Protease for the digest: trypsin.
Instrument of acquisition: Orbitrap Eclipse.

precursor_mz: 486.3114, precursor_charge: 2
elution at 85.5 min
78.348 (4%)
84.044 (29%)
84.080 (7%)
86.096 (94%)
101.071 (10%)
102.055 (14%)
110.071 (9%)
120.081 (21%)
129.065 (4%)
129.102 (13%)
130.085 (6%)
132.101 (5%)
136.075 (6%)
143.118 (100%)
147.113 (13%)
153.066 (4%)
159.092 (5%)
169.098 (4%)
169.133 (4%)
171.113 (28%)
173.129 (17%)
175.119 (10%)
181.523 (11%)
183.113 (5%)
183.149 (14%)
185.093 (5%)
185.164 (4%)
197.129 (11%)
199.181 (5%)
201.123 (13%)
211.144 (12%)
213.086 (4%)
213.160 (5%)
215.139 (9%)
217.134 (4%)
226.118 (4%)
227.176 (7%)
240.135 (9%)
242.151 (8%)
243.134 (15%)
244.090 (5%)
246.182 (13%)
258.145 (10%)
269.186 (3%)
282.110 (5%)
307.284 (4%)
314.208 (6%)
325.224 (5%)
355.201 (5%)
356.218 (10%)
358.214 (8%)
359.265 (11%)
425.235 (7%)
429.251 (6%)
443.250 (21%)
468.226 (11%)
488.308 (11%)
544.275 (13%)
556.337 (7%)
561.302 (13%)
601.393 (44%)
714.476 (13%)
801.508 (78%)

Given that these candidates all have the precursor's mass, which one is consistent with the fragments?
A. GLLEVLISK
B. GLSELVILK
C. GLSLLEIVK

Option C.

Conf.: confident, 99%
What each peak is: 147.113 [y1]; 246.182 [y2]; 359.265 [y3]; 488.308 [y4]; 601.393 [y5]; 714.476 [y6]; 801.508 [y7]; 171.113 [b2]; 258.145 [b3]; 129.102 [y1-H2O]; 130.085 [y1-NH3]; 240.135 [b3-H2O]; 143.118 [a2]; 173.129 [LS-CO internal]; 183.113 [LS-H2O internal]; 185.164 [IV-CO internal]; 199.181 [LL-CO internal]; 201.123 [LS internal]; 213.160 [IV internal]; 215.139 [LE-CO internal]; 227.176 [LL internal]; 243.134 [LE internal]; 314.208 [LSL internal]; 356.218 [LLE internal]; 443.250 [SLLE internal]; 84.044 [imm E-H2O]; 84.080 [imm K-NH3]; 86.096 [imm L/I]; 102.055 [imm E]